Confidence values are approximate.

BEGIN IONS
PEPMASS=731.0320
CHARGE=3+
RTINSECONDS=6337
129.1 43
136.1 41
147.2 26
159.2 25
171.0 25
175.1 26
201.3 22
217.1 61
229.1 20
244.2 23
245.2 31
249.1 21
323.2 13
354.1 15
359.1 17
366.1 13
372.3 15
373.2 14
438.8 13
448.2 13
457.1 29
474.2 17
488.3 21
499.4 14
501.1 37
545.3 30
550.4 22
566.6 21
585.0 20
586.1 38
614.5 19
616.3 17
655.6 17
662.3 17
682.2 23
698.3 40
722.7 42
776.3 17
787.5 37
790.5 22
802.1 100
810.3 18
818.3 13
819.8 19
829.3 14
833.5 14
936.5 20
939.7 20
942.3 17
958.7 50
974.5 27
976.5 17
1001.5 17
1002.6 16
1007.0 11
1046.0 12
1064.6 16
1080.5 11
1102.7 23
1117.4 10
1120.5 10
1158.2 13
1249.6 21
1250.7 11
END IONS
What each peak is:
147.2	y_1
488.3	y_4
787.5	y_7
1001.5	y_9
501.1	y_9 2+
1102.7	y_10
1249.6	y_11
682.2	y_12 2+
245.2	b_2
586.1	b_5
829.3	b_7
958.7	b_17 2+
129.1	y_1-H2O
372.3	y_3-NH3
217.1	a_2
545.3	y_5 or b_9 2+
1250.7	y_11 isotope
First choice: MIPEDDQIFTDVELGVLEK
Est. probability: 99%
Elemental formula: C97H155N21O34S
Calculated monoisotopic mass: 2190.0766 Da
Precursor mass error: -1.1 ppm
Share of listed intensity explained: 34%
Cleavages seen: 10 of 18
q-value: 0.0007
Organism: Xenopus laevis

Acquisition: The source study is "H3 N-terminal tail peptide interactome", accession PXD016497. Organism of origin: Xenopus laevis. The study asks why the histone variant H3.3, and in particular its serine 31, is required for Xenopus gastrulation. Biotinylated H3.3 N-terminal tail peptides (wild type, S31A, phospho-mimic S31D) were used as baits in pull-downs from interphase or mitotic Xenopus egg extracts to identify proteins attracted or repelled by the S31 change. Sample details: material: egg extract; extract: biotinylated H3.3 N-terminal tail peptide pull-down, streptavidin beads. Protease used: trypsin. Peptides were fragmented with HCD and the spectra were recorded on Orbitrap Fusion. Fragment masses are of low resolution, good to about 0.5 m/z.